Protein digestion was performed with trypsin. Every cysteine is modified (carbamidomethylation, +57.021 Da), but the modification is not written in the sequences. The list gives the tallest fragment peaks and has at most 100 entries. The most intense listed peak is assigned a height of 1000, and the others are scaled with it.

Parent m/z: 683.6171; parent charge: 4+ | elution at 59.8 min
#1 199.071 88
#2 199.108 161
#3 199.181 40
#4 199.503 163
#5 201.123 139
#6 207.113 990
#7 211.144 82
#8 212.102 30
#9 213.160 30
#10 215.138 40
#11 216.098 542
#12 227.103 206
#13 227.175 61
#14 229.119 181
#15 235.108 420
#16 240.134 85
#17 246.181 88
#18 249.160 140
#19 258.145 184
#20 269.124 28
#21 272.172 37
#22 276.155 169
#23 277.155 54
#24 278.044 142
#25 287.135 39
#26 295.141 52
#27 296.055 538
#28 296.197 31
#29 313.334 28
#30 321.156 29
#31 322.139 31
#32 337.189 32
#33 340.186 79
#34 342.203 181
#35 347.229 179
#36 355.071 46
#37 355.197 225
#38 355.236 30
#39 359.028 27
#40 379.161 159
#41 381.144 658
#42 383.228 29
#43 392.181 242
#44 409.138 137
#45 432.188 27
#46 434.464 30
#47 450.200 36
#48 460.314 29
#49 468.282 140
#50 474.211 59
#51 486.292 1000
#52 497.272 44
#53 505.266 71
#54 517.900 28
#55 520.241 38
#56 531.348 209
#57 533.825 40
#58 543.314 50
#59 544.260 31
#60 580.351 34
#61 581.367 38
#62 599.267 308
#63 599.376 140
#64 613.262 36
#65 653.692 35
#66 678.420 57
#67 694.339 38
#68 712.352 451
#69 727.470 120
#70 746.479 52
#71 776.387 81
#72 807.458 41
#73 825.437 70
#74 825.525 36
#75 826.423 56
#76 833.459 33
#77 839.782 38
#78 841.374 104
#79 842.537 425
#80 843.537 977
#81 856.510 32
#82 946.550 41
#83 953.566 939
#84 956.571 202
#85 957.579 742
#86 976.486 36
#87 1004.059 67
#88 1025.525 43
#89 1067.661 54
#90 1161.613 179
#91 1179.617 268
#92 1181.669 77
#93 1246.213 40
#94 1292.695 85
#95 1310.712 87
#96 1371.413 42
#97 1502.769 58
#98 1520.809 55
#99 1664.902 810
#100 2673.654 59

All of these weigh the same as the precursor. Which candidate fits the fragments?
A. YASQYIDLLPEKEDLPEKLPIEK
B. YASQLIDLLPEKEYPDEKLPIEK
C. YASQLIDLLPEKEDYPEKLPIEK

Chosen: A (YASQYIDLLPEKEDLPEKLPIEK).

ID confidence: 99%
What each peak is: a2 207.113 | b2 235.108 | y2-H2O 258.145 | internal ASQ-H2O 269.124 | y2 276.155 | internal ASQ 287.135 | b3 322.139 | internal PEK-H2O 337.189 | internal LPE 340.186 | internal IDL 342.203 | internal PEK 355.197 | y6-H2O++ 355.236 | internal SQY 379.161 | internal YID 392.181 | b4-H2O 432.188 | b4 450.200 | y4-H2O 468.282 | y4 486.292 | internal YIDL 505.266 | internal QYID 520.241 | y9++ 533.825 | y5-H2O 581.367 | internal PEKED 599.267 | y5 599.376 | b5 613.262 | internal PEKLPI 678.420 | internal PEKEDL 712.352 | y6 727.470 | b7 841.374 | y7 856.510 | y8 953.566 | y10 1181.669 | y11-H2O 1292.695 | y11 1310.712 | y14 1664.902